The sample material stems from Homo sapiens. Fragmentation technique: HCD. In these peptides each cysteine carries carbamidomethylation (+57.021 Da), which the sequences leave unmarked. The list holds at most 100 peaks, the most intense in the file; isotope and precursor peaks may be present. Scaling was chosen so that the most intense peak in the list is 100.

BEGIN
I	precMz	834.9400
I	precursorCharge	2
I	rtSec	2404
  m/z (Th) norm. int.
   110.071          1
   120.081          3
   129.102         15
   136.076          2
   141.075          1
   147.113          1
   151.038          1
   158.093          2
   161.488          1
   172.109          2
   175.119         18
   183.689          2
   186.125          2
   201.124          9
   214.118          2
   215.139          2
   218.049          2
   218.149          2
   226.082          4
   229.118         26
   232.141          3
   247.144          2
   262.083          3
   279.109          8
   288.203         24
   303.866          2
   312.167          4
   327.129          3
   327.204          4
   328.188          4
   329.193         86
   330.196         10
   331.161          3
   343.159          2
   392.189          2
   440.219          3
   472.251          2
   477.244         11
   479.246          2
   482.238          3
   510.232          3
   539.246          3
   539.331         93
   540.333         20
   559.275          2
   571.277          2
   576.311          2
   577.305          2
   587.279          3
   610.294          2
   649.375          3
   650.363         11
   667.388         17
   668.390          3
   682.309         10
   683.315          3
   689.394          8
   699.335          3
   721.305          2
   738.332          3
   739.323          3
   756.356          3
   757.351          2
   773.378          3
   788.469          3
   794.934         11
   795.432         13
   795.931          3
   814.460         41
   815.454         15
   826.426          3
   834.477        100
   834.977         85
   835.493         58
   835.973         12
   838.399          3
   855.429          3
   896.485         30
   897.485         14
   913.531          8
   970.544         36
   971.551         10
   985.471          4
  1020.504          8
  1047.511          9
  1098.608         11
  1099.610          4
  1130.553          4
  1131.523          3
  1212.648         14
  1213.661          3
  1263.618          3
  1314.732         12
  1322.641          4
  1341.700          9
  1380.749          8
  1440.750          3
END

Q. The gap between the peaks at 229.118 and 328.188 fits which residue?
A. Gap of 99.070 observed, consistent with residue mass 99.068 for valine (V).

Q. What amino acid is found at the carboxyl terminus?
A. Arginine (R).

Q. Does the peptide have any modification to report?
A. No reportable modification.

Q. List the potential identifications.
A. VEVENQGVFQPLPGR (99%)

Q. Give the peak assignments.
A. 120.081: imm F, 158.093: y1-17, 175.119: y1, 201.124: a2, 229.118: b2, 232.141: y2, 247.144: internal VF, 312.167: y3-17, 328.188: b3, 329.193: y3, 330.196: y3 iso1, 539.331: y5, 540.333: y5 iso1, 571.277: b5, 650.363: y6-17, 667.388: y6, 668.390: y6 iso1, 682.309: b6-17, 683.315: b6-17 iso1, 699.335: b6, 738.332: b7-18, 739.323: b7-17, 756.356: b7, 814.460: y7, 826.426: parent-17^2, 838.399: b8-17, 855.429: b8, 913.531: y8, 970.544: y9, 971.551: y9 iso1, 985.471: b9-17, 1098.608: y10, 1099.610: y10 iso1, 1130.553: b10, 1212.648: y11, 1213.661: y11 iso1, 1341.700: y12, 1440.750: y13